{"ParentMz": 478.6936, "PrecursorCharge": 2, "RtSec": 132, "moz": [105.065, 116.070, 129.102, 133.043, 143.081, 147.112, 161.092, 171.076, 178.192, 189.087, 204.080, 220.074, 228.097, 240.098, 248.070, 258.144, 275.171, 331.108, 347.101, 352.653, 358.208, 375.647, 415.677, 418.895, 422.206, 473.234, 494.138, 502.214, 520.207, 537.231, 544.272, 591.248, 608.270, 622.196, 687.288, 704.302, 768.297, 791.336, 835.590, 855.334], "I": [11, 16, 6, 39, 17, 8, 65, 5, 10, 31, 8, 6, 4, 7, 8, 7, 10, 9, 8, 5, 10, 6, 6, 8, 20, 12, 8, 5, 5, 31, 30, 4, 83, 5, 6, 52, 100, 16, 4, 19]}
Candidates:
1. TSC[Carbamidomethyl]ADM[Oxidation]QK - firm, 99%
Modified residues: carbamidomethylation on C3 and oxidation on M6
Elemental formula: C35H61N11O16S2
Monoisotopic mass: 955.3739 Da
Error: -1.3 ppm
Cleavages seen: 7 of 7
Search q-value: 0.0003
Order not fixed by the main ion series: none
Ions assigned: 147.11 y1, 275.17 y2, 422.21 y3, 537.23 y4, 608.27 y5, 768.30 y6, 855.33 y7, 189.09 b2, 129.10 y1-H2O, 258.14 y2-NH3, 358.21 y3-CH4SO, 473.23 y4-CH4SO, 520.21 y4-NH3, 544.27 y5-CH4SO, 591.25 y5-NH3, 704.30 y6-CH4SO, 375.65 y6-H2O^2, 791.34 y7-CH4SO, 171.08 b2-H2O, 331.11 b3-H2O, 161.09 a2, 220.07 internal SC[Carbamidomethyl]-CO, 248.07 internal SC[Carbamidomethyl], 347.10 internal C[Carbamidomethyl]AD, 494.14 internal C[Carbamidomethyl]ADM[Oxidation], 133.04 imm. C(cam)

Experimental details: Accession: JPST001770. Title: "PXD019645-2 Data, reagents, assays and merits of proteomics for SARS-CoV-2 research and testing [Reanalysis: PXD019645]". The proteins underwent trypsin digestion. Instrument | Orbitrap Fusion Lumos.